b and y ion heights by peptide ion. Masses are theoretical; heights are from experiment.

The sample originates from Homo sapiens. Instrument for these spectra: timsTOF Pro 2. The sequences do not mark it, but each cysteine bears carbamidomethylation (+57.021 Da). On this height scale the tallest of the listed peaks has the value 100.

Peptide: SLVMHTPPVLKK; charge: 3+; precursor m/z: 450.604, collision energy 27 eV
201.123 69 b2
275.208 48 y2
335.173 67 b6++
388.292 64 y3
460.290 69 y8++
487.360 47 y4
525.810 63 y9++
575.344 98 y10++
584.413 89 y5
631.886 65 y11++
669.339 46 b6
681.466 100 y6
782.513 43 y7
919.572 23 y8
1050.613 49 y9

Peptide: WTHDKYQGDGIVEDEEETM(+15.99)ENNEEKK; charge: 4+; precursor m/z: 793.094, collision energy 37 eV
404.250 38 y3
425.193 50 b3
540.220 58 b4
566.246 56 b9++
569.756 58 y9++
594.757 7 b10++
634.277 52 y10++
647.336 54 y5
651.299 100 b11++
761.379 52 y6
765.355 61 b13++
820.833 68 y13++
822.868 91 b14++
831.378 55 b6
885.355 91 y14++
887.389 37 b15++
890.421 46 y7
934.889 76 y15++
951.911 71 b16++
991.431 47 y16++
1016.432 44 b17++
1019.942 47 y17++
1105.966 55 y19++
1138.505 90 y9
1188.507 48 b10
1373.088 65 y23++

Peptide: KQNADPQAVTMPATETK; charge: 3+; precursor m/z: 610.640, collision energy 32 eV
427.212 100 b8++
478.251 90 y4
557.268 76 b5
646.341 73 y6
777.381 71 y7
853.416 67 b8
1053.532 40 b10

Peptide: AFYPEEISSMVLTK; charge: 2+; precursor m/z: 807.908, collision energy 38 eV
219.113 20 b2
248.160 25 y2
361.245 33 y3
382.176 95 b3
460.313 10 y4
479.229 17 b4
591.353 37 y5
608.271 10 b5
678.385 43 y6
737.314 9 b6
765.417 93 y7
850.398 18 b7
878.502 100 y8
937.430 13 b8
1007.544 52 y9
1024.462 8 b9
1136.587 17 y10
1155.503 13 b10
1233.640 97 y11
1254.571 11 b11
1367.655 7 b12
1396.703 9 y12

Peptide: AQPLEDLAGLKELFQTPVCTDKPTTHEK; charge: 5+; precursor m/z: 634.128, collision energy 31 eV
200.103 24 b2
410.240 38 b4
539.282 45 b5
608.785 51 y10++
706.846 100 y12++
712.362 31 y6
827.446 58 b15++
840.457 33 y7
955.484 21 y8
1315.631 43 y11
1412.684 32 y12

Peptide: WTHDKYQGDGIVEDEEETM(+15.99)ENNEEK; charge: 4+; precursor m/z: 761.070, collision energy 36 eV
276.155 59 y2
425.193 35 b3
455.185 68 y7++
480.222 91 b7++
505.708 67 y8++
519.241 47 y4
540.220 53 b4
594.757 77 b10++
633.284 83 y5
634.751 75 y10++
651.299 51 b11++
668.315 63 b5
700.833 63 b12++
762.326 50 y6
765.355 64 b13++
822.868 100 b14++
831.378 63 b6
887.389 53 b15++
909.362 58 y7
951.911 73 b16++
959.437 40 b7
1010.410 36 y8
1016.432 5 b17++
1131.485 23 b9
1139.452 50 y9
1140.474 24 b19++
1268.495 62 y10
1301.591 51 b11

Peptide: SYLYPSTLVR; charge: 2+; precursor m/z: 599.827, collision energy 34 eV
251.103 15 b2
364.187 13 b3
488.319 11 y4
527.250 8 b4
575.351 12 y5
672.404 100 y6
835.467 20 y7
948.551 10 y8